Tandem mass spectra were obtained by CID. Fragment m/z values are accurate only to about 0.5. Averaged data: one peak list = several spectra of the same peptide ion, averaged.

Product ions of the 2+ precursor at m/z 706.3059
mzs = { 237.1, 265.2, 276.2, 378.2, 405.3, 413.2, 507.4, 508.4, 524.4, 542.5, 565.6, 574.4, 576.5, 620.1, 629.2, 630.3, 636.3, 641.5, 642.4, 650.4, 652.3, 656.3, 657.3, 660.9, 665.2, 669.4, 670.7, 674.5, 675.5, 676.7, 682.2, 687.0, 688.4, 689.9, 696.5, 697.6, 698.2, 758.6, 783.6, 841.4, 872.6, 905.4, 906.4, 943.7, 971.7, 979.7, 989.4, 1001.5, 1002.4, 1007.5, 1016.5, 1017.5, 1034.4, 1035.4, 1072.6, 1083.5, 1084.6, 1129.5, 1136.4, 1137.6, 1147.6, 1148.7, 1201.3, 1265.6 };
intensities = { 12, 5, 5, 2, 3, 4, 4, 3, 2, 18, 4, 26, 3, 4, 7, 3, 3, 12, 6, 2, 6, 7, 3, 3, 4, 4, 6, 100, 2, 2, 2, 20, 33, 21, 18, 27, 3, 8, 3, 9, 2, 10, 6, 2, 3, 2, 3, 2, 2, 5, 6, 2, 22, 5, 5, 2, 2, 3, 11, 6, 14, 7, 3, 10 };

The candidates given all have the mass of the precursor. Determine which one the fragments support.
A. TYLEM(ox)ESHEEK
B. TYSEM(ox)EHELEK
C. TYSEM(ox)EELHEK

A; TYLEM(ox)ESHEEK. How many b and y ions does each candidate match? 16 for A, 6 for B and 7 for C.

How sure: 99%
Peak identities: 276.2 is y2 | 405.3 is y3 | 542.5 is y4 | 629.2 is y5 | 905.4 is y7 | 1034.4 is y8 | 1147.6 is y9 | 574.4 is y9(2+) | 265.2 is b2 | 378.2 is b3 | 507.4 is b4 | 1007.5 is b8 | 1136.4 is b9 | 1265.6 is b10 | 524.4 is y4-H2O | 1016.5 is y8-H2O | 1129.5 is y9-H2O | 636.3 is b5-H2O | 989.4 is b8-H2O | 237.1 is a2 | 697.6 is prec-H2O(2+) | 630.3 is y5 iso1 | 906.4 is y7 iso1 | 1035.4 is y8 iso1 | 1137.6 is b9 iso1 | 1148.7 is y9 iso1